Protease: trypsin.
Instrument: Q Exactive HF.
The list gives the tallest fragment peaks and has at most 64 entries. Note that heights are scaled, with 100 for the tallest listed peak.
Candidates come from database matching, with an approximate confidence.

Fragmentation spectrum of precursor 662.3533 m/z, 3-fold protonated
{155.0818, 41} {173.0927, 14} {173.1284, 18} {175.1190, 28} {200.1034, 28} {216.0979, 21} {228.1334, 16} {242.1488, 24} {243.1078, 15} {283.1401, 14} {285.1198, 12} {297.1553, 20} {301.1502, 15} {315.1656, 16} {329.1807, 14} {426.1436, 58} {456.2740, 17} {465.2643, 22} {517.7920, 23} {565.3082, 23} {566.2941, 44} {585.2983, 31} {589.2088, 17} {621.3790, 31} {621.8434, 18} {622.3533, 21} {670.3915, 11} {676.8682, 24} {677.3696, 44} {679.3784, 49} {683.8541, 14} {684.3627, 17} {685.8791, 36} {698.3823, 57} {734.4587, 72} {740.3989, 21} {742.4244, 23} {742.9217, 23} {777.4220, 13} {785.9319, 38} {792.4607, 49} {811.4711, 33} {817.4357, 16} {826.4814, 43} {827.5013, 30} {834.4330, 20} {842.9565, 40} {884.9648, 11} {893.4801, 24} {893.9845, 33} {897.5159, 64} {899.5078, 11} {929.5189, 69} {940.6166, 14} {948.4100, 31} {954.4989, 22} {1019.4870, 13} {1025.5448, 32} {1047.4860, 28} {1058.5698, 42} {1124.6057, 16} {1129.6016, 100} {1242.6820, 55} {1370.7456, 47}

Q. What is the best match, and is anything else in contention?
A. GAATNSIQIAEHLIRDYL (almost certain)

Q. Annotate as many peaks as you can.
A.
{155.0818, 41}[int(AT-H2O)] {173.0927, 14}[int(AT)] {173.1284, 18}[unassigned] {175.1190, 28}[unassigned] {200.1034, 28}[b3] {216.0979, 21}[int(TN)] {228.1334, 16}[unassigned] {242.1488, 24}[int(IQ)] {243.1078, 15}[unassigned] {283.1401, 14}[b4-H2O] {285.1198, 12}[unassigned] {297.1553, 20}[int(NSI-H2O)] {301.1502, 15}[b4] {315.1656, 16}[int(NSI)] {329.1807, 14}[int(SIQ)] {426.1436, 58}[unassigned] {456.2740, 17}[unassigned] {465.2643, 22}[y7²⁺] {517.7920, 23}[unassigned] {565.3082, 23}[y9²⁺] {566.2941, 44}[y4] {585.2983, 31}[unassigned] {589.2088, 17}[unassigned] {621.3790, 31}[unassigned] {621.8434, 18}[y10²⁺] {622.3533, 21}[unassigned] {670.3915, 11}[unassigned] {676.8682, 24}[y11-H2O²⁺] {677.3696, 44}[y11-NH3²⁺] {679.3784, 49}[y5] {683.8541, 14}[unassigned] {684.3627, 17}[unassigned] {685.8791, 36}[y11²⁺] {698.3823, 57}[unassigned] {734.4587, 72}[unassigned] {740.3989, 21}[unassigned] {742.4244, 23}[y12²⁺] {742.9217, 23}[y12²⁺+i] {777.4220, 13}[y13-NH3²⁺] {785.9319, 38}[y13²⁺] {792.4607, 49}[y6] {811.4711, 33}[unassigned] {817.4357, 16}[unassigned] {826.4814, 43}[unassigned] {827.5013, 30}[unassigned] {834.4330, 20}[y14-NH3²⁺] {842.9565, 40}[y14²⁺] {884.9648, 11}[y15-NH3²⁺] {893.4801, 24}[y15²⁺] {893.9845, 33}[y15²⁺+i] {897.5159, 64}[unassigned] {899.5078, 11}[unassigned] {929.5189, 69}[y7] {940.6166, 14}[unassigned] {948.4100, 31}[unassigned] {954.4989, 22}[unassigned] {1019.4870, 13}[unassigned] {1025.5448, 32}[unassigned] {1047.4860, 28}[unassigned] {1058.5698, 42}[y8] {1124.6057, 16}[unassigned] {1129.6016, 100}[y9] {1242.6820, 55}[y10] {1370.7456, 47}[y11]

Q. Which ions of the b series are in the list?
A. b3 and b4.